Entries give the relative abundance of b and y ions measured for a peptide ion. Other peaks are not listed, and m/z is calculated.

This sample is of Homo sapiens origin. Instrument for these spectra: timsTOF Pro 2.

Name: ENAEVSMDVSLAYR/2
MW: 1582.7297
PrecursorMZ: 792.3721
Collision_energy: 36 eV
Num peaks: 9
315.130 32 b3
444.173 76 b4
522.303 44 y4
609.336 17 y5
708.404 100 y6
823.431 42 y7
876.340 62 b8
1041.503 62 y9
1140.572 79 y10

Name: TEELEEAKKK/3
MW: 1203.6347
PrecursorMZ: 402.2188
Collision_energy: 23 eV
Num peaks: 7
360.140 42 b3
474.340 20 y4
487.779 71 y8++
552.301 100 y9++
603.382 47 y5
732.425 43 y6
845.509 88 y7

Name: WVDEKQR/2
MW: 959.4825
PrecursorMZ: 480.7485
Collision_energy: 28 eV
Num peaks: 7
286.155 6 b2
401.182 5 b3
560.315 28 y4
658.320 1 b5
675.342 100 y5
774.410 22 y6
786.378 1 b6

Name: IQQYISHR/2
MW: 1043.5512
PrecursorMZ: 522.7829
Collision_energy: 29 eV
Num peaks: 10
242.150 15 b2
312.178 17 y2
370.208 18 b3
399.210 62 y3
512.294 23 y4
533.272 12 b4
646.356 17 b5
675.357 52 y5
803.416 100 y6
931.474 17 y7

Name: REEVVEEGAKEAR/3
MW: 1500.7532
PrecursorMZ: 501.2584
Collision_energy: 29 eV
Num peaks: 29
246.156 19 y2
252.150 16 y4++
286.151 7 b2
307.169 10 b5++
316.180 15 y6++
371.690 25 b6++
375.199 24 y3
380.701 17 y7++
415.194 63 b3
436.211 10 b7++
445.222 22 y8++
464.722 12 b8++
503.294 24 y4
514.262 36 b4
564.288 12 b10++
574.331 32 y5
613.330 30 b5
628.810 23 b11++
631.352 100 y6
673.333 10 y12++
742.373 65 b6
760.395 75 y7
871.416 18 b7
889.437 55 y8
928.437 14 b8
988.506 9 y9
999.474 16 b9
1087.574 4 y10
1127.569 4 b10

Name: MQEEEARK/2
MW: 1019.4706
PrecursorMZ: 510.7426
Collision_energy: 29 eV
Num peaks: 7
260.106 21 b2
389.149 7 b3
503.294 14 y4
632.336 28 y5
761.379 100 y6
874.372 7 b7
889.437 20 y7

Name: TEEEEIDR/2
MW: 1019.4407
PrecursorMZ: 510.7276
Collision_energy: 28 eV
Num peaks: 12
231.098 5 b2
290.146 6 y2
360.140 5 b3
403.230 25 y3
489.183 4 b4
532.273 19 y4
618.225 4 b5
661.315 28 y5
731.309 4 b6
790.358 100 y6
846.336 2 b7
919.400 13 y7

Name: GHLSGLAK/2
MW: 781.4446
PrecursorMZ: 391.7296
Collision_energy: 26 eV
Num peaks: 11
195.088 19 b2
218.150 12 y2
308.172 7 b3
388.255 20 y4
395.204 27 b4
452.225 25 b5
475.287 83 y5
565.309 28 b6
588.372 100 y6
636.346 15 b7
725.430 9 y7

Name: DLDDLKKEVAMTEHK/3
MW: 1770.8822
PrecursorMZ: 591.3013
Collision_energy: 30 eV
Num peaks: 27
284.172 12 y2
323.155 21 y5++
344.145 12 b3
459.172 19 b4
479.248 21 b8++
514.262 19 y4
528.782 30 b9++
536.776 21 y9++
564.301 32 b10++
572.256 23 b5
600.824 20 y10++
629.821 15 b11++
645.302 25 y5
657.366 20 y11++
714.879 43 y12++
716.340 37 y6
744.866 10 b13++
772.393 100 y13++
813.396 13 b14++
815.408 22 y7
828.446 19 b7
828.935 25 y14++
944.451 9 y8
957.489 7 b8
1072.546 11 y9
1127.594 12 b10
1200.641 3 y10

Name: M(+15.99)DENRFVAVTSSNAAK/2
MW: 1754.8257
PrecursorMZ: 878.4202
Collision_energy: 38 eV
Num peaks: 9
490.262 96 y5
577.294 100 y6
678.342 13 y7
777.410 49 y8
848.447 57 y9
908.393 68 b7
1078.499 56 b9
1094.584 16 y11
1179.546 61 b10

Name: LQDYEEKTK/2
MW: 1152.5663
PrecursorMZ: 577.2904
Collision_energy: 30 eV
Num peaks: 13
242.150 13 b2
248.160 10 y2
357.177 16 b3
376.255 19 y3
505.298 16 y4
520.240 18 b4
634.341 15 y5
778.325 12 b6
797.404 13 y6
906.420 16 b7
912.431 100 y7
1007.468 19 b8
1040.490 15 y8

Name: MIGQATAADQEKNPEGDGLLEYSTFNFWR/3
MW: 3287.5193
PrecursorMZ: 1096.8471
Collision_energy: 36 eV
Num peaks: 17
602.297 59 b6
622.310 53 y4
744.371 51 b8
766.880 71 y12++
870.426 52 y6
878.894 57 b17++
957.458 42 y7
963.947 43 b19++
1020.489 71 b20++
1085.010 57 b21++
1116.499 53 b11
1120.521 36 y8
1244.594 100 b12
1249.564 57 y9
1334.116 36 b25++
1391.137 28 b26++
1557.711 11 b28++

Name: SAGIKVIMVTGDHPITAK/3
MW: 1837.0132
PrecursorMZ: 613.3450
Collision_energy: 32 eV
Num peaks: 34
333.700 59 y6++
335.218 55 b7++
400.739 38 b8++
432.282 32 y4
450.273 39 b9++
457.277 31 b5
470.248 84 y9++
500.797 100 b10++
519.783 43 y10++
529.334 36 y5
556.345 68 b6
586.821 42 b12++
641.845 53 y12++
655.350 43 b13++
666.393 22 y6
669.429 88 b7
691.379 51 y13++
703.877 52 b14++
755.427 46 y14++
760.419 45 b15++
781.420 31 y7
800.470 18 b8
810.943 26 b16++
811.969 28 y15++
838.442 43 y8
840.479 39 y16++
846.461 45 b17++
899.538 53 b9
939.489 30 y9
1000.586 19 b10
1038.558 28 y10
1169.598 7 y11
1172.634 35 b12
1282.682 23 y12